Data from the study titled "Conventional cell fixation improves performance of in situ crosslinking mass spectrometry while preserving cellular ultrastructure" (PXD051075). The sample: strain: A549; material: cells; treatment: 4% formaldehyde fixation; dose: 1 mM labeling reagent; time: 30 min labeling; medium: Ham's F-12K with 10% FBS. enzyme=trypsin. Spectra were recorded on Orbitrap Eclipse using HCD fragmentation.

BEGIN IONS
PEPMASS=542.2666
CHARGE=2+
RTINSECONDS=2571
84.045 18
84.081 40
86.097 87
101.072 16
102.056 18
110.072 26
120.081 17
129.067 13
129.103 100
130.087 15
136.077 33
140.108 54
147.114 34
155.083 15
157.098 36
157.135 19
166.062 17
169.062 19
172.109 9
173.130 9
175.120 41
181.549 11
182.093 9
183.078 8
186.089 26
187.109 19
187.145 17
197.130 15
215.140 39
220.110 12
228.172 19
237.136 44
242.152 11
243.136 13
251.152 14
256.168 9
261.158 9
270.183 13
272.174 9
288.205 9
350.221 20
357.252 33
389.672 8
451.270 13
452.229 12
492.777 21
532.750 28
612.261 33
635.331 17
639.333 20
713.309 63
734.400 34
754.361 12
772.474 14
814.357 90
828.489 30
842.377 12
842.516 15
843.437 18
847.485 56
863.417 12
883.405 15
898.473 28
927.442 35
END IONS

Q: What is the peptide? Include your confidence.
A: GVLTTC(+57.02)YNR
Conf.: 99%
Other possibilities: none found

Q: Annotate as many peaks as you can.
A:
- 175.12: y1
- 452.23: y3
- 612.26: y4
- 713.31: y5
- 814.36: y6
- 927.44: y7
- 157.10: b2
- 270.18: b3
- 129.10: a2
- 86.10: immonium L/I
- 136.08: immonium Y

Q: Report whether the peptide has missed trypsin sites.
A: Missed cleavages: none.

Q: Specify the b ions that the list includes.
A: b2 and b3.

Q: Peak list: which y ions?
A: y1, y3, y4, y5, y6 and y7.

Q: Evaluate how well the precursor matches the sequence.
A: +0.7 ppm, based on a calculated m/z of 542.2662.